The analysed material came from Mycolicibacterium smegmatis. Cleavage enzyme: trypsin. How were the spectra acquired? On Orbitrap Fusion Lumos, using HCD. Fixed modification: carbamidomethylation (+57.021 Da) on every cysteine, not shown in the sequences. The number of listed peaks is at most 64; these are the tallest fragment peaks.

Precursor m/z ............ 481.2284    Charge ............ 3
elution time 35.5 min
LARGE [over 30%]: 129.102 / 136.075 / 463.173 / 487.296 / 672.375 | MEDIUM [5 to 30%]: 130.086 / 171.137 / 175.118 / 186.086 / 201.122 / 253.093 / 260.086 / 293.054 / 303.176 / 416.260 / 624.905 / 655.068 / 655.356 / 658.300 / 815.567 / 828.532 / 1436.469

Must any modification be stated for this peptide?
No modifications to list.

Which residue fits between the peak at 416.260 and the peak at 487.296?
The gap amounts to 71.036; the matching residue is alanine (A) at residue mass 71.037.

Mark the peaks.
175.118 y1
303.176 y2
416.260 y3
487.296 y4
672.375 y6
260.086 b3
186.086 internal GQ
136.075 imm Y

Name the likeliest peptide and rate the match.
SGDFAEYGQALQR - very strong

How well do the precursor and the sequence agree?
Expected m/z 481.2284; deviation 0.0 ppm.

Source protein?
UPF0182 protein MSMEG_1959/MSMEI_1915 (MSMEG_1959, A0QTT7), residues 979 to 991.

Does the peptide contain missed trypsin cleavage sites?
No missed sites.

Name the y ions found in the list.
y1, y2, y3, y4 and y6.